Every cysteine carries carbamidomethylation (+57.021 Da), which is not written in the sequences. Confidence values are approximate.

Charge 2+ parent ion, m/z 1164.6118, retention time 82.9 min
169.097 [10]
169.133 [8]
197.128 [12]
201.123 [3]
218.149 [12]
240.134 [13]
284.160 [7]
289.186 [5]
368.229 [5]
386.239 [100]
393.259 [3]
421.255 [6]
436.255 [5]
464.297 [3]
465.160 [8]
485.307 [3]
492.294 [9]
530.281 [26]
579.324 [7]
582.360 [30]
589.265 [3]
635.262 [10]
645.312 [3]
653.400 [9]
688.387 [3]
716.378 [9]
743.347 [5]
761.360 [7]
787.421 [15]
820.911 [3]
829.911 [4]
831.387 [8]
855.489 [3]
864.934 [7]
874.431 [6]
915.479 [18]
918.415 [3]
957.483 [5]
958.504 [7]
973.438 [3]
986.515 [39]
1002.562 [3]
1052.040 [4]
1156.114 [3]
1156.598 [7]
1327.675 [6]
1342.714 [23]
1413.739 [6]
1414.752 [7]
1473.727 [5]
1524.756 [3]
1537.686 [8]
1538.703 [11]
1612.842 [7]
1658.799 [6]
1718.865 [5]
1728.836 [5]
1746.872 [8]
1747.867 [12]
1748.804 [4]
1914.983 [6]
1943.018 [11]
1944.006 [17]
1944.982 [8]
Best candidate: ILGHASHAQAPGWFTTAPVPAAK
Probability: 0.99
Close rivals: none
Formula: C108H162N30O28; Theoretical neutral mass: 2327.2175 Da; Mass error: -3.6 ppm; Explained intensity: 70%; Bond coverage: 15 of 22; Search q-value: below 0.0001; Protein match: Acetyl-CoA C-acetyltransferase (SPO3408, Q5LN04); Position in protein: 273-295; Species: Ruegeria pomeroyi; Precursor neutral mass: 2327.209 Da; Order not fixed by the main ion series: I1-H4, P11-W13, A22-K23
Interpreted peaks: 169.097 int AP; 169.133 int PV-CO; 197.128 int PV; 201.123 y2-NH3; 218.149 y2; 240.134 int PAA; 289.186 y3; 368.229 y4-H2O; 386.239 y4; 393.259 a4; 421.255 b4; 436.255 int PVPAA; 464.297 a5; 485.307 y5; 492.294 b5; 579.324 b6; 582.360 y6; 653.400 y7; 688.387 a7; 716.378 b7; 787.421 b8; 829.911 b16-NH3^2; 855.489 y9; 864.934 b17-H2O^2; 915.479 b9; 986.515 b10; 1002.562 y10; 1156.114 parent-NH3^2; 1342.714 y13; 1413.739 y14; 1414.752 y14 M+1; 1473.727 b14; 1612.842 y16; 1658.799 b16-NH3; 1718.865 a17; 1728.836 b17-H2O; 1746.872 b17; 1747.867 b17 M+1

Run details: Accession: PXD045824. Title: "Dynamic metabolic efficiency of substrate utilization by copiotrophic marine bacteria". The study covers Alteromonas macleodii and Ruegeria pomeroyi DSS-3. Sample conditions: strain: DSS-3; material: cells; medium: acetate. The sample was digested using trypsin. Which instrument? Orbitrap Fusion.